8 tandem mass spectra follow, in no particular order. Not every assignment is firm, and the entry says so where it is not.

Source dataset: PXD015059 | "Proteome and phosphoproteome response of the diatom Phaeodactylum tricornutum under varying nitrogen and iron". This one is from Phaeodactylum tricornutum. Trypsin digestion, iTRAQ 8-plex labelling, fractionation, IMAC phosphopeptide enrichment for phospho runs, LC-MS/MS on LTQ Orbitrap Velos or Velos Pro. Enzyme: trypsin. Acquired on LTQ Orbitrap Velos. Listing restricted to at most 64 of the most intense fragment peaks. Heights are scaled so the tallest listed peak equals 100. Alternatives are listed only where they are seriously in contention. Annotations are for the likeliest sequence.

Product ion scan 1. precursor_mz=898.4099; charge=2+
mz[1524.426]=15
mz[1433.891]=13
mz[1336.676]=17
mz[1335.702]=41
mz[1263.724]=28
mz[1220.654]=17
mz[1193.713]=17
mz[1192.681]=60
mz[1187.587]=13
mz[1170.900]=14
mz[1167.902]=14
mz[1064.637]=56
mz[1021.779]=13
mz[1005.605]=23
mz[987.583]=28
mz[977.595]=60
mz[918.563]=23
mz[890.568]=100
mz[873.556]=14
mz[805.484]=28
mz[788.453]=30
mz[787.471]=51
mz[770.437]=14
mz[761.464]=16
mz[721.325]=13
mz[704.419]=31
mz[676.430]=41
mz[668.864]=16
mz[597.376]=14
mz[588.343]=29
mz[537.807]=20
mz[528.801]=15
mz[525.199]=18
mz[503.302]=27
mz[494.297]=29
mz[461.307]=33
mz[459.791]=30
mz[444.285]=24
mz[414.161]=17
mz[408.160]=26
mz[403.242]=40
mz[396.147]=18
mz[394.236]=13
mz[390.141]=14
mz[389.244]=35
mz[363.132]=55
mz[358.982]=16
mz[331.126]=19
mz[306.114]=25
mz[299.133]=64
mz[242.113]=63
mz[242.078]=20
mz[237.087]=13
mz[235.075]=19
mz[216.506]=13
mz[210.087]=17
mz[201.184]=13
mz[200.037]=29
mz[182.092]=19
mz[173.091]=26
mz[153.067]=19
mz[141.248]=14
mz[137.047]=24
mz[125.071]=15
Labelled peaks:
- y2+ +M[Oxidation]A, 237.087
- b1+ +[iTRAQ8plex]-R, 461.307
- b5+, 805.484
- b6+ +L, 918.563
- b7+ +S, 1005.605
- b7++, 503.302
- b10+ +SQD, 1335.702
- y2-CH4SO+, 173.091
- y3-H3PO4+, 306.114
- y4-H3PO4+, 363.132
- b3-NH3+, 588.343
- b5-H2O+, 787.471
- b5-NH3+, 788.453
- b7-H2O+, 987.583
- b7-H2O++, 494.297
- b8-H2O++, 537.807
- a6+, 890.568
- a7+, 977.595
- internal SQD, 331.126
Assignment: [iTRAQ8plex]-RGSVTLSSQDGS[Phospho]M[Oxidation]A [firm, 98%]
Mods: an iTRAQ 8-plex tag on the N-terminus, phosphorylation on S12 and oxidation on M13; Calculated monoisotopic mass: 1794.8126 Da; Intensity explained: 39%; Backbone bonds with an ion: 6 of 13; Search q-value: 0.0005

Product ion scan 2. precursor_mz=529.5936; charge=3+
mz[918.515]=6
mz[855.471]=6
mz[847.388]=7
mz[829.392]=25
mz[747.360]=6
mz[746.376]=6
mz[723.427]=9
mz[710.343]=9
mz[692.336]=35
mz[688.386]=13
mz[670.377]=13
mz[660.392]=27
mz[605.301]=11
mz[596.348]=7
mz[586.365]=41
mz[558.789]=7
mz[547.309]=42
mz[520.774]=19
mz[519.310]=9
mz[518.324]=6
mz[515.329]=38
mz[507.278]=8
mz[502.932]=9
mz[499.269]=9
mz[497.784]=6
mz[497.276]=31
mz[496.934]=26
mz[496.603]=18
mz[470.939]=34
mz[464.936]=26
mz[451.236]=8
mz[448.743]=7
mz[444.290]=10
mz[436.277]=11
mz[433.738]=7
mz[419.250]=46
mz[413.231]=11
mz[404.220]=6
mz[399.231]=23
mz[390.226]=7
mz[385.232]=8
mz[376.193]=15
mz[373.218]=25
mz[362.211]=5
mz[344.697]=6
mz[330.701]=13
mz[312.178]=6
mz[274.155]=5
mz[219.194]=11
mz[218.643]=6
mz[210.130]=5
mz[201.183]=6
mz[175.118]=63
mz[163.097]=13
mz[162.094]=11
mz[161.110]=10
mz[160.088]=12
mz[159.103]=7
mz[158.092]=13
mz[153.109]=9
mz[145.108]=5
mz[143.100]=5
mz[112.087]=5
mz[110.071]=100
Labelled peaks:
- y1+ +R, 175.118
- y3+ +PT, 373.218
- b1+ +[iTRAQ8plex]-N, 419.250
- b2+ +Q, 547.309
- b3+ +L, 660.392
- b4++ +H, 399.231
- y1-NH3+, 158.092
- y5-H3PO4+, 605.301
- y6-H3PO4+, 692.336
- y7-H3PO4+, 829.392
- b4-H2O++, 390.226
- b5-H2O++, 433.738
- b7-H3PO4++, 558.789
- a2+, 519.310
- p-H3PO4+++, 496.934
- immonium H, 110.071
- immonium R-NH3, 112.087
Assignment: [iTRAQ8plex]-NQLHSYS[Phospho]PTR [fair, 80%] / [iTRAQ8plex]-NQLHS[Phospho]YSPTR [speculative, 15%]

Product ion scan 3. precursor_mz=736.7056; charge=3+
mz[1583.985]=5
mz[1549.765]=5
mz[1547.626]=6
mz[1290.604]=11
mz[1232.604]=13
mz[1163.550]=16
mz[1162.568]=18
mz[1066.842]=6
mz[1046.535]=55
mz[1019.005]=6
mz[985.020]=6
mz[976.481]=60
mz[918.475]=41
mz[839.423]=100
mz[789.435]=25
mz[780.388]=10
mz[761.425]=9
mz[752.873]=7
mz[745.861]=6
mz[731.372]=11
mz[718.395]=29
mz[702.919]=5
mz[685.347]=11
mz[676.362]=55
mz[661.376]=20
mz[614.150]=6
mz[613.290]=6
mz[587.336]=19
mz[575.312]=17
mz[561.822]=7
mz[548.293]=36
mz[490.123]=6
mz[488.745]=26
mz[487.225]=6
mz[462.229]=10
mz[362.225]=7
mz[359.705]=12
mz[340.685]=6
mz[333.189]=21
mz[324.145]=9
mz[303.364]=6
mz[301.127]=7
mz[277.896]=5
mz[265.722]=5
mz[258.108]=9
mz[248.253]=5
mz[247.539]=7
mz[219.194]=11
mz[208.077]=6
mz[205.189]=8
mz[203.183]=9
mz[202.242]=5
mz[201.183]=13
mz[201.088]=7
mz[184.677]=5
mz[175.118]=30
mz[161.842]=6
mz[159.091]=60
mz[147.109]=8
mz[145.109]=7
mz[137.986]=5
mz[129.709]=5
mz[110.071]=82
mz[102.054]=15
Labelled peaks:
- y1+ +R, 175.118
- y3+ +SA, 333.189
- y4+ +E, 462.229
- y5+ +I, 575.312
- y6+ +T, 676.362
- y7+ +Y, 839.423
- y8+ +H, 976.481
- y8++, 488.745
- y9+ +W, 1162.568
- y10+ +Q, 1290.604
- y12++ +AE, 745.861
- b3+ +[iTRAQ8plex]-GGE, 548.293
- b4+ +I, 661.376
- b5+ +G, 718.395
- b6+ +A, 789.435
- b7+ +E, 918.475
- b8+ +Q, 1046.535
- b9+ +W, 1232.604
- b10++ +H, 685.347
- internal AE, 201.088
- internal EQ, 258.108
- internal HY, 301.127
- internal WH, 324.145
- immonium E, 102.054
- immonium H, 110.071
- immonium W, 159.091
Assignment: [iTRAQ8plex]-GGEIGAEQWHYTIESAR [firm, 99%]
Mods: an iTRAQ 8-plex tag on the N-terminus; Calculated monoisotopic mass: 2207.0914 Da; Intensity explained: 73%; Backbone bonds with an ion: 13 of 16; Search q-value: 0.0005

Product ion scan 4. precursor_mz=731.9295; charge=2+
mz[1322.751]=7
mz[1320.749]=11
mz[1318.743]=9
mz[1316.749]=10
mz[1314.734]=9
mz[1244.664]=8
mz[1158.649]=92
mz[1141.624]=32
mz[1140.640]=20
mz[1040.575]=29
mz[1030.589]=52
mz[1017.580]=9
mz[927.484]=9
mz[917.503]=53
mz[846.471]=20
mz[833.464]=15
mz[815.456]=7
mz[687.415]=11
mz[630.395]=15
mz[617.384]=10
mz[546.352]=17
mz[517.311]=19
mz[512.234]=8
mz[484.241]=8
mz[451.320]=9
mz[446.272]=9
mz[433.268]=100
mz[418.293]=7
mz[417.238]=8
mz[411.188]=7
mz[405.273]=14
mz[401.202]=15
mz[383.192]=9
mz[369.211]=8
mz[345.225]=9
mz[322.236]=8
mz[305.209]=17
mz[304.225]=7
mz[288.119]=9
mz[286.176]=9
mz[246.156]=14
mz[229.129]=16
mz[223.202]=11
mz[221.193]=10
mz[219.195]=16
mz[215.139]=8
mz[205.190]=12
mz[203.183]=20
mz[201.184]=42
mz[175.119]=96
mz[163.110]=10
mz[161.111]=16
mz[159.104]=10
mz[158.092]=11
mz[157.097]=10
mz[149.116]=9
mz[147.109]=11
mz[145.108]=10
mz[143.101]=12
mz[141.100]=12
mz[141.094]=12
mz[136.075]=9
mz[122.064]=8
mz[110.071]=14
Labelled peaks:
- y1+ +R, 175.119
- y2+ +A, 246.156
- y3+ +V, 345.225
- y4+ +T, 446.272
- y5+ +A, 517.311
- y6+ +L, 630.395
- y8+ +DT, 846.471
- y9+ +A, 917.503
- y10+ +I, 1030.589
- b1+ +[iTRAQ8plex]-Q, 433.268
- b2+ +I, 546.352
- b3+ +A, 617.384
- b5+ +DT, 833.464
- b7+ +LA, 1017.580
- y1-NH3+, 158.092
- y2-NH3+, 229.129
- b5-H2O+, 815.456
- a1+, 405.273
- internal TL, 215.139
- internal TLA, 286.176
- internal ADT, 288.119
- internal IADT, 401.202
Assignment: [iTRAQ8plex]-QIADTLATVAR [firm, 99%]
Mods: an iTRAQ 8-plex tag on the N-terminus; Calculated monoisotopic mass: 1461.8458 Da; Intensity explained: 47%; Backbone bonds with an ion: 9 of 10; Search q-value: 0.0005

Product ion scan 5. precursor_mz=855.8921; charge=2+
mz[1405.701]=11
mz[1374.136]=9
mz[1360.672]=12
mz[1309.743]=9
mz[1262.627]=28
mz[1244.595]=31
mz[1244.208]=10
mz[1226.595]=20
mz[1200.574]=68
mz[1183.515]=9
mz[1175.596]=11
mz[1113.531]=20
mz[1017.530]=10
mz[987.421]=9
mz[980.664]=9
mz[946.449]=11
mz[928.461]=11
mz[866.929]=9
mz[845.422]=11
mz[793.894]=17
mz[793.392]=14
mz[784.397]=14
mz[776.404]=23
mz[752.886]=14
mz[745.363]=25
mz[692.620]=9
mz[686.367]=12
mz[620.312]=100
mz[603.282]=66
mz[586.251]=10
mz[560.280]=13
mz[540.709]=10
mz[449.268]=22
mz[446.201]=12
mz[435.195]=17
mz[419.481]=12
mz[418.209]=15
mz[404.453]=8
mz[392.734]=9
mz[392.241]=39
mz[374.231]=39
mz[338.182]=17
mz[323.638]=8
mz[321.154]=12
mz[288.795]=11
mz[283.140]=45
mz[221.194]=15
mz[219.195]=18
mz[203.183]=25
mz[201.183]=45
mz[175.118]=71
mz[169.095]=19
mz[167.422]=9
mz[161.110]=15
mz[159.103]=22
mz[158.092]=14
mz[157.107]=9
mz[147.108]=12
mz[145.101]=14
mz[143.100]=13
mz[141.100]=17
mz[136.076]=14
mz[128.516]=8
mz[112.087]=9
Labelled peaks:
- y1+ +R, 175.118
- y2+ +Y, 338.182
- y5+ +PAN, 620.312
- y7+ +GV, 776.404
- b1+ +[iTRAQ8plex]-S, 392.241
- b2+ +G, 449.268
- y1-H2O+, 157.107
- y1-NH3+, 158.092
- y2-NH3+, 321.154
- y3-NH3+, 435.195
- y5-NH3+, 603.282
- y8-H3PO4+, 845.422
- internal PAN, 283.140
- internal PANY, 446.201
- immonium R-NH3, 112.087
- immonium Y, 136.076
Assignment: [iTRAQ8plex]-SGM[Oxidation]ATS[Phospho]GVPANYR [fair, 80%] / [iTRAQ8plex]-SGM[Oxidation]AT[Phospho]SGVPANYR [speculative, 15%]

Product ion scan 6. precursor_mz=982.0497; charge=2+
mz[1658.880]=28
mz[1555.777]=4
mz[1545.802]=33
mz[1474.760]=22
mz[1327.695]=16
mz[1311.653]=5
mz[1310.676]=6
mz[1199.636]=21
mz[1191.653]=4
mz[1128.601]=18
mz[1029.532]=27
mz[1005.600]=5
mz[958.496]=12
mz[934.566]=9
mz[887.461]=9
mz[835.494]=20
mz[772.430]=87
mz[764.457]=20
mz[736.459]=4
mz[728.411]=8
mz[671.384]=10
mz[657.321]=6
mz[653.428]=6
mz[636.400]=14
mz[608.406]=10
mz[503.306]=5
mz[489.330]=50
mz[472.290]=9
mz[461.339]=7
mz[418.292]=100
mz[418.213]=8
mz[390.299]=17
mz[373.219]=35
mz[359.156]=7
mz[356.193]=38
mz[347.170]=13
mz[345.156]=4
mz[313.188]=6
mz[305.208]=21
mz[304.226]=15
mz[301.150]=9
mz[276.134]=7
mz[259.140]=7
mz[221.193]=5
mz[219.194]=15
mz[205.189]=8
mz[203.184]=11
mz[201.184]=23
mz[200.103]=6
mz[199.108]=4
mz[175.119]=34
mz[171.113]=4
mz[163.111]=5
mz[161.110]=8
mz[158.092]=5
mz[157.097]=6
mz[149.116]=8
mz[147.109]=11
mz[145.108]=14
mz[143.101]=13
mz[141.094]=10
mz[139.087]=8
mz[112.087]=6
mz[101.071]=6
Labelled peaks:
- y1+ +R, 175.119
- y3+ +PT, 373.219
- y4+ +V, 472.290
- y6+ +AQ, 671.384
- y7+ +T, 772.430
- y8+ +D, 887.461
- y9+ +A, 958.496
- y10+ +A, 1029.532
- y11+ +V, 1128.601
- y12+ +A, 1199.636
- y13+ +Q, 1327.695
- y14+ +F, 1474.760
- y15+ +A, 1545.802
- b1+ +[iTRAQ8plex]-L, 418.292
- b2+ +A, 489.330
- b3+ +F, 636.400
- b4+ +Q, 764.457
- b5+ +A, 835.494
- b6+ +V, 934.566
- b7+ +A, 1005.600
- b9+ +AD, 1191.653
- y1-NH3+, 158.092
- y2-NH3+, 259.140
- y3-NH3+, 356.193
- y13-NH3+, 1310.676
- a1+, 390.299
- a2+, 461.339
- a3+, 608.406
- internal AV, 171.113
- internal PT, 199.108
- internal QA, 200.103
- internal FQ, 276.134
- internal TAQ, 301.150
- internal AVAA, 313.188
- internal AFQ, 347.170
- internal AADT, 359.156
- immonium Q, 101.071
- immonium R-NH3, 112.087
Assignment: [iTRAQ8plex]-LAFQAVAADTAQVPTR [firm, 99%]
Mods: an iTRAQ 8-plex tag on the N-terminus; Calculated monoisotopic mass: 1962.0841 Da; Intensity explained: 73%; Backbone bonds with an ion: 13 of 15; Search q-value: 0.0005

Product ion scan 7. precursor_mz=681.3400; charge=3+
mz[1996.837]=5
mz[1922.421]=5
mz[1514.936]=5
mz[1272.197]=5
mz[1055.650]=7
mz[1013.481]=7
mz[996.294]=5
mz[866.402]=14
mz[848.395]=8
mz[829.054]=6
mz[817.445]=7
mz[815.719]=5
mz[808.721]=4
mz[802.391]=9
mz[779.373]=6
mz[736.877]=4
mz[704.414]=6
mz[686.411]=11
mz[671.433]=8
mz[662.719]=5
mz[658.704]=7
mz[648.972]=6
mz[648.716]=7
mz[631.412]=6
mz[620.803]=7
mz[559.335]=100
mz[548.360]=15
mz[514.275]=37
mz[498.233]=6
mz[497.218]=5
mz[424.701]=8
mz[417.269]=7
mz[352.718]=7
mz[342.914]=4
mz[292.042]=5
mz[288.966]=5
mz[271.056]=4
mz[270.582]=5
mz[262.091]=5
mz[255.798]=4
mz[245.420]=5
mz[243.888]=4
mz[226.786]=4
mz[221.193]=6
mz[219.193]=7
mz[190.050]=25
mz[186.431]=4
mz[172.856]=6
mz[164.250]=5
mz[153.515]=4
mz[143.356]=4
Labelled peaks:
- y2+ +PK[iTRAQ8plex], 548.360
- y4+ +SS[Phospho], 802.391
- b5+, 779.373
- b6+ +S, 866.402
- b7+ +F, 1013.481
- y4-H3PO4+, 704.414
- b6-H2O+, 848.395
Assignment: [iTRAQ8plex]-SSDANSFQVSS[Phospho]PK[iTRAQ8plex] [fair, 75%] / [iTRAQ8plex]-SSDANSFQVS[Phospho]SPK[iTRAQ8plex] [speculative, 15%]

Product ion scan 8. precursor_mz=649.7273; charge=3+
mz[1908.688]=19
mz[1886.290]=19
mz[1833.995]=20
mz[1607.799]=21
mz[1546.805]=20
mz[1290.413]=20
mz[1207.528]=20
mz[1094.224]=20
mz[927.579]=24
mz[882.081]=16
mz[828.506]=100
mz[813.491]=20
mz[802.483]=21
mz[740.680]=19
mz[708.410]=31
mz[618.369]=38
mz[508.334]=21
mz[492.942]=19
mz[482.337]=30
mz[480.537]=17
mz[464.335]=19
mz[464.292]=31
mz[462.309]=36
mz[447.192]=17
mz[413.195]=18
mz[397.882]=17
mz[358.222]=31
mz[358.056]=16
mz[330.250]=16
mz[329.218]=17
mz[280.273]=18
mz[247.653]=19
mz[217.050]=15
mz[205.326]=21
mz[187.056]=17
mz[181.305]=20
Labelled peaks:
- y2+ +GK[iTRAQ8plex], 508.334
- y4+ +AE, 708.410
- b3+ +[iTRAQ8plex]-LEA, 618.369
- b5+ +PI, 828.506
- b6+ +V, 927.579
Assignment: [iTRAQ8plex]-LEAPIVQALAEGK[iTRAQ8plex] [good, 90%]
Mods: an iTRAQ 8-plex tag on the N-terminus and an iTRAQ 8-plex tag on K13; Calculated monoisotopic mass: 1946.1662 Da; Intensity explained: 25%; Backbone bonds with an ion: 5 of 12; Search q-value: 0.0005